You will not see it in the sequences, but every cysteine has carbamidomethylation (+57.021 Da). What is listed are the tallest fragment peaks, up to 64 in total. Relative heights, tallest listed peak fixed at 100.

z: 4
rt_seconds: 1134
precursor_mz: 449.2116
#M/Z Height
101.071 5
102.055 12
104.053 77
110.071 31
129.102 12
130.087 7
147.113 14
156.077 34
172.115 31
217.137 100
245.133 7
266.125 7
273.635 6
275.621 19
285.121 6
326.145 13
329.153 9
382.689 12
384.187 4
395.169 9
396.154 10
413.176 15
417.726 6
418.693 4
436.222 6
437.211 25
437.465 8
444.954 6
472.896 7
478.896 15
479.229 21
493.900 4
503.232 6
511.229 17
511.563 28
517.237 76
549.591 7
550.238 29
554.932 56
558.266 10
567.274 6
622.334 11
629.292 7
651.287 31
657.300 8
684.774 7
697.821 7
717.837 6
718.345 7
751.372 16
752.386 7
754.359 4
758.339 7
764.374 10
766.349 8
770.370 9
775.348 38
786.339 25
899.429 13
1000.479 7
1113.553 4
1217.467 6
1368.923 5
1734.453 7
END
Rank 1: MIDERQQELTHQEH (99%)
Molecular formula: C73H116N24O27S
Theoretical neutral mass: 1792.8162 Da
Intensity explained: 66%
Backbone bonds with an ion: 10 of 13
From protein: Vinculin (VCL, P18206)
Location: 174-187
Neutral mass: 1792.817 Da
Peak labels:
101.071  imm. Q
102.055  imm. E
104.053  imm. M
110.071  imm. H
156.077  y1
217.137  a2
245.133  b2
266.125  internal HQ
275.621  y4++
285.121  y2
326.145  y5++
382.689  y6++
395.169  y3-H2O
396.154  y3-NH3
413.176  y3
444.954  prec-NH3++++
478.896  y11+++
479.229  y11+++ isotope
511.229  y8++
517.237  y12+++
550.238  y4
554.932  y13+++
651.287  y5
717.837  y11++
718.345  y11++ isotope
764.374  y6
766.349  y12-H2O++
775.348  y12++

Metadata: The analysed material came from Homo sapiens. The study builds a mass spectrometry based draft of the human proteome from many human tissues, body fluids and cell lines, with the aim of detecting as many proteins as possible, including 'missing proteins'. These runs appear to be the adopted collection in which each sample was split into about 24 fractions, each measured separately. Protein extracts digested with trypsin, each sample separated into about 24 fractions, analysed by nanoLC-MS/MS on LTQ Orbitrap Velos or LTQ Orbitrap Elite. Fragmentation used: HCD.